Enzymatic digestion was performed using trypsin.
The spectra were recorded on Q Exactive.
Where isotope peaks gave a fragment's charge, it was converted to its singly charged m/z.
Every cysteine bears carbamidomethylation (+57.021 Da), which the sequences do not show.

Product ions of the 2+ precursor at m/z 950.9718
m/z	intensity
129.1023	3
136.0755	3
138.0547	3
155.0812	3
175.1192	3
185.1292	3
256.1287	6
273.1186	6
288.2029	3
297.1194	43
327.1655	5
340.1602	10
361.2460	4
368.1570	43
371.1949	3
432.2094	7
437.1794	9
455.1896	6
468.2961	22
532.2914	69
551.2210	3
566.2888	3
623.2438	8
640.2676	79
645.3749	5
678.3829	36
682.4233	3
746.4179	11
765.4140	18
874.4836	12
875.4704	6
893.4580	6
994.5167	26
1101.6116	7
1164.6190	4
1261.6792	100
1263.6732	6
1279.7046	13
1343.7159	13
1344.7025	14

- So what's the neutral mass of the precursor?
  Using (m/z − 1.00728) × 2, the mass is 1899.929 Da.

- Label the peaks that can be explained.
  y3 +TLK: 361.2460
y6 +PGY: 678.3829
y7 +S: 765.4140
y9 +TQ: 994.5167
y11 +GI: 1164.6190
y12 +P: 1261.6792
b3 +(pyro)-QAN: 297.1194
b4 +A: 368.1570
b5 +S: 455.1896
b7 +NA: 640.2676
y1-H2O: 129.1023
y8-H2O: 875.4704
b5-H2O: 437.1794
b6-H2O: 551.2210
b7-NH3: 623.2438
a2: 155.0812
a4: 340.1602
internal NAS: 273.1186
imm(Y): 136.0755

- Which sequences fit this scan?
  (pyro)-QANASNAPGITQSPGYTLK
Reliability: almost certain, 99%

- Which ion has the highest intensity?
  mz=1261.6792; ion=y12; description=the last 12 residues (PGITQSPGYTLK), charge 1+

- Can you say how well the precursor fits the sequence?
  Calculation gives m/z 950.9736, hence an error of -1.9 ppm.

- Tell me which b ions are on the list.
  b3, b4, b5 and b7.